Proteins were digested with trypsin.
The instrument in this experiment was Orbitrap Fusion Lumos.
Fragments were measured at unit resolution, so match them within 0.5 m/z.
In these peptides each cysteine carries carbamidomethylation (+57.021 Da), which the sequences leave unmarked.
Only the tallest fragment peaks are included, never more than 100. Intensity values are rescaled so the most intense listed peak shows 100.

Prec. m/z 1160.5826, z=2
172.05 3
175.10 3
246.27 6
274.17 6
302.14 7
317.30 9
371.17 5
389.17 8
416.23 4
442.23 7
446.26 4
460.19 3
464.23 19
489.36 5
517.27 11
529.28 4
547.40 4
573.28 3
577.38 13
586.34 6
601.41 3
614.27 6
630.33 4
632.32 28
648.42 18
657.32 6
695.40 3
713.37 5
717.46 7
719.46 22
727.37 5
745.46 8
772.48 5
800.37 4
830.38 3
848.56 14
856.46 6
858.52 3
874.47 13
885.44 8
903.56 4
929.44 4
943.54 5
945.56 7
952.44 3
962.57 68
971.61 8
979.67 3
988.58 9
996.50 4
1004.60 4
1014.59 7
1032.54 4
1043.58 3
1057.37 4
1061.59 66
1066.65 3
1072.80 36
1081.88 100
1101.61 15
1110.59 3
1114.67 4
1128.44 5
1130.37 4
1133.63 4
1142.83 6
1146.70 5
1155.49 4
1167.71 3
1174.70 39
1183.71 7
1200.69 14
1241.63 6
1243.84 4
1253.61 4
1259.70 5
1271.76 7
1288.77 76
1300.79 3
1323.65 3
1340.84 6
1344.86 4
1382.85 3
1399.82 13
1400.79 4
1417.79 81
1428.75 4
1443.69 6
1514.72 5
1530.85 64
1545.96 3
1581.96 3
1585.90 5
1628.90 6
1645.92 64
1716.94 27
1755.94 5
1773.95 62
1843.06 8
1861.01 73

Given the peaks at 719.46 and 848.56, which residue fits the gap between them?
The residue matching the gap of 129.10 is glutamate (E), residue mass 129.04.

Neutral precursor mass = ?
2319.151 Da = 2 × (m/z − 1.00728).

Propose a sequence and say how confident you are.
GTPGFSGADLENLVNEAALFAAR
Conf.: confident, 99%

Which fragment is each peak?
175.10 → y1
246.27 → y2
317.30 → y3
442.23 → b5-H2O
446.26 → y4-H2O
460.19 → b5
464.23 → y4
529.28 → b6-H2O
547.40 → b6
577.38 → y5
586.34 → b7-H2O
648.42 → y6
657.32 → b8-H2O
719.46 → y7
772.48 → b9-H2O
848.56 → y8
885.44 → b10-H2O
903.56 → b10
945.56 → y9-NH3
962.57 → y9
1014.59 → b11-H2O
1032.54 → b11
1043.58 → y10-H2O
1061.59 → y10
1072.80 → y21-H2O++
1081.88 → y21++
1128.44 → b12-H2O
1174.70 → y11
1241.63 → b13-H2O
1259.70 → b13
1271.76 → y12-NH3
1288.77 → y12
1399.82 → y13-H2O
1417.79 → y13
1530.85 → y14
1628.90 → y15-NH3
1645.92 → y15
1716.94 → y16
1755.94 → y17-H2O
1773.95 → y17
1843.06 → y18-H2O
1861.01 → y18

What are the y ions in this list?
y1, y2, y3, y4, y5, y6, y7, y8, y9, y10, y11, y12, y13, y14, y15, y16, y17, y18 and y21.

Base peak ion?
The peak at m/z 1081.88 is y21++: the last 21 residues (PGFSGADLENLVNEAALFAAR), charge 2+.

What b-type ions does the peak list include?
b5, b6, b10, b11 and b13.

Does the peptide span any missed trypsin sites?
None were missed.